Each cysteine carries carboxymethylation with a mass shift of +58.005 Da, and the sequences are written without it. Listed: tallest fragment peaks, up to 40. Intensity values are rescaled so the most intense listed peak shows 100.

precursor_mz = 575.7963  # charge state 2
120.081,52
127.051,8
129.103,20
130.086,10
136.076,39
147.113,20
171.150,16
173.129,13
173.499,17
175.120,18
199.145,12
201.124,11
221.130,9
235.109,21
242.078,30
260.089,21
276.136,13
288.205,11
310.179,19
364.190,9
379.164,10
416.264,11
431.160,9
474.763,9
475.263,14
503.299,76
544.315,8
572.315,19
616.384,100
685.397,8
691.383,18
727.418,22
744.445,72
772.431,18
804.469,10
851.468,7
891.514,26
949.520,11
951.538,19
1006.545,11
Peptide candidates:
* GSDFQLSQLR (99%)
PTMs: none
Elemental formula: C49H79N15O17
Monoisotopic mass: 1149.5778 Da
Mass error: +0.2 ppm
Intensity explained: 58%
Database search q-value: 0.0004
Precursor neutral mass: 1149.578 Da
Peak annotations:
120.081 imm(F)
127.051 b_2-H2O
173.129 internal LS-CO
175.120 y_1
201.124 internal LS
242.078 b_3-H2O
260.089 b_3
276.136 internal FQ
288.205 y_2
416.264 y_3
503.299 y_4
616.384 y_5
727.418 y_6-NH3
744.445 y_6
891.514 y_7
1006.545 y_8

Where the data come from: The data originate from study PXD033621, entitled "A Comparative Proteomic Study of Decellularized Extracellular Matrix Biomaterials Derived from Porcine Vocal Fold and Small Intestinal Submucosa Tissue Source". The sample originates from Sus scrofa. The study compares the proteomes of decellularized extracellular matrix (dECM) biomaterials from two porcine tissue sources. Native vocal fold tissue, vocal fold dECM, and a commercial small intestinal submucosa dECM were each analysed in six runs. Sample details: material: small intestinal submucosa; treatment: decellularized (commercial). Cleavage enzyme: trypsin. The experiment used Orbitrap Fusion as its mass spectrometer.